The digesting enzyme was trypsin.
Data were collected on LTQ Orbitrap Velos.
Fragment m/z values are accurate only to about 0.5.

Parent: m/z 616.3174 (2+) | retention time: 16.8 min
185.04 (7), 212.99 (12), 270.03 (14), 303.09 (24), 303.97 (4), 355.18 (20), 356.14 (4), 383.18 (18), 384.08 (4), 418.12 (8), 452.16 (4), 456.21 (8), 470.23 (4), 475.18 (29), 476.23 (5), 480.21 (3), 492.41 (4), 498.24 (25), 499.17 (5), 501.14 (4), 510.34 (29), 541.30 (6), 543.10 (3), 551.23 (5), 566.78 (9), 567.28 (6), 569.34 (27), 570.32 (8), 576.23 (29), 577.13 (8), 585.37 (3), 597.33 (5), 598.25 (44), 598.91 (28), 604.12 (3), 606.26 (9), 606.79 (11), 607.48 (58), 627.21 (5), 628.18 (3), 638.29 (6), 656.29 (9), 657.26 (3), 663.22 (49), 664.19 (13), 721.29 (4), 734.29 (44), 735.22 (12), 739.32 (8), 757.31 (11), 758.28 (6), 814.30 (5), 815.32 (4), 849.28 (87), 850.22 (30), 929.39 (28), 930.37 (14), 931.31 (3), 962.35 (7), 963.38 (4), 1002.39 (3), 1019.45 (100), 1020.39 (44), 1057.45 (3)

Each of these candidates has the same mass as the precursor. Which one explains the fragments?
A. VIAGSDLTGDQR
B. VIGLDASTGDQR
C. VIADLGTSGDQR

The answer is B.

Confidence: very strong
Peak annotations:
1019.45 y10
849.28 y8
607.48 parent-H2O 2+
663.22 y6
1020.39 y10 13C
734.29 y7
850.22 y8 13C
475.18 y4
510.34 y10 2+
576.23 y5
929.39 b10
569.34 b6
498.24 b5
303.09 y2
355.18 a4
383.18 b4
930.37 b10 13C
270.03 b3
664.19 y6 13C
735.22 y7 13C
212.99 b2
757.31 b8
566.78 y11 2+
656.29 b7
570.32 b6 13C
739.32 b8-H2O
577.13 y5 13C
418.12 y3
962.35 y9
185.04 a2
541.30 a6
638.29 b7-H2O
758.28 b8 13C
499.17 b5 13C
476.23 y4 13C
551.23 b6-H2O
814.30 b9
963.38 y9 13C
470.23 a5
384.08 b4 13C
1057.45 b11
1002.39 y10-NH3
480.21 b5-H2O
657.26 b7 13C